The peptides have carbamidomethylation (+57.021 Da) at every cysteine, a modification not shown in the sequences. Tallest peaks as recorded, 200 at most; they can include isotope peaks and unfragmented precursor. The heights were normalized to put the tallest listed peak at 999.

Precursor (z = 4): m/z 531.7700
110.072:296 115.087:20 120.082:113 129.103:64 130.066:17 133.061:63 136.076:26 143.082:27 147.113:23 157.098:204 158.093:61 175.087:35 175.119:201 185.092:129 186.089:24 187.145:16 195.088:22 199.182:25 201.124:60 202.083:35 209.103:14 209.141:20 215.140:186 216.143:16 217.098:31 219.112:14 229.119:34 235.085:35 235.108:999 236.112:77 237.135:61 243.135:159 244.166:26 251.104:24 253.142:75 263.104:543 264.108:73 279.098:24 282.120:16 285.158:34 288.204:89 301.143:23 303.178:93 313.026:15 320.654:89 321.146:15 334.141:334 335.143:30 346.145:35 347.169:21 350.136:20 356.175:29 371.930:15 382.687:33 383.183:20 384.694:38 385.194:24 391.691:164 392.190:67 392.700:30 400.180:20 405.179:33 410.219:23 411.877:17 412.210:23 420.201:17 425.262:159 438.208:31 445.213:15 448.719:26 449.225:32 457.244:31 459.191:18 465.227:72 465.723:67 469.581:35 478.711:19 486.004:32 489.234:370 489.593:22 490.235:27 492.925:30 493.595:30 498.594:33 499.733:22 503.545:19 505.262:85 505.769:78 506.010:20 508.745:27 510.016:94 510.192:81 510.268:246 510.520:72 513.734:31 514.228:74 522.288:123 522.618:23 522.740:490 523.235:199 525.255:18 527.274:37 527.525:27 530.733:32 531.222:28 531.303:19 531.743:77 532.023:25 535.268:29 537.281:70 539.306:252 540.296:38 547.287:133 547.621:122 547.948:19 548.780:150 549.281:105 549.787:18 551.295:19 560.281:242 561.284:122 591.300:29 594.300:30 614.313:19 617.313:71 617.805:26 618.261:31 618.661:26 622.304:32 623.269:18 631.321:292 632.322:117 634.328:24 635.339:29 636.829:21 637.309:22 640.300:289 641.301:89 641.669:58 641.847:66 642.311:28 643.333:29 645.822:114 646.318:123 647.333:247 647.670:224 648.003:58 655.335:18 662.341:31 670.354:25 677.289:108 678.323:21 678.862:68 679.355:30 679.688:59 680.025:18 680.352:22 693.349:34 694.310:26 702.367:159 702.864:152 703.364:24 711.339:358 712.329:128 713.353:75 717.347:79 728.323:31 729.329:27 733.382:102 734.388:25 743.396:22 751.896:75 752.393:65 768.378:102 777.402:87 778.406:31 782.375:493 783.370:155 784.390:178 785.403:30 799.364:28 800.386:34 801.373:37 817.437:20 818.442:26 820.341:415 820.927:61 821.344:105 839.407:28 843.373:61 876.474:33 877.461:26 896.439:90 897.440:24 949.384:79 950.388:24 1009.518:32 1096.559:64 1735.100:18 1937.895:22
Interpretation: SPSNVHVIGHSLGAHAAGEAGR (prob. 0.90)
Mods: none | Formula: C89H142N32O29 | Monoisotopic mass: 2123.0620 Da | Precursor error: -5.2 ppm | Matched intensity: 34% | Bonds covered: 17 of 21 | Protein match: Pancreatic triacylglycerol lipase (PNLIP, P16233)
Assignments:
489.234 y(5)
110.072 immonium H
631.321 y(7)
647.333 y(20)+++
560.281 y(6)
647.670 y(20)+++ M+1
157.098 a(2)
175.119 y(1)
702.367 y(15)++
702.864 y(15)++ M+1
548.780 y(12)++
547.287 y(17)+++
185.092 b(2)
646.318 y(14)++ M+1
561.284 y(6) M+1
547.621 y(17)+++ M+1
632.322 y(7) M+1
645.822 y(14)++
549.281 y(12)++ M+1
768.378 y(8)
510.016 y(21)++++
303.178 y(3)
896.439 y(10)
505.262 y(11)++
751.896 y(16)++
264.108 int. GHS-H2O
617.313 y(13)++
678.862 b(14)++
752.393 y(16)++ M+1
1096.559 y(12)
158.093 y(1)-NH3
679.688 y(21)+++
648.003 y(20)+++ M+2
384.694 y(8)++
527.274 parent-H2O++++
693.349 y(15)-H2O++
498.594 b(15)+++
1009.518 y(11)
622.304 b(6)
438.208 int. SNVH
594.300 a(6)
535.268 int. PSNVH
643.333 b(13)++
839.407 y(9)
527.525 parent-NH3++++
490.235 y(5) M+1
448.719 y(10)++
670.354 b(14)-NH3++
897.440 y(10) M+1
385.194 y(8)++ M+1
703.364 y(15)++ M+2
634.328 b(13)-H2O++
412.210 y(13)+++ M+1
410.219 b(12)+++
637.309 y(14)-NH3++
743.396 y(16)-NH3++
817.437 b(8)-NH3
680.025 y(21)+++ M+1
549.787 y(12)++ M+2
411.877 y(13)+++
282.120 int. GHS

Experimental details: The specimen is from Homo sapiens. Fragmented using HCD.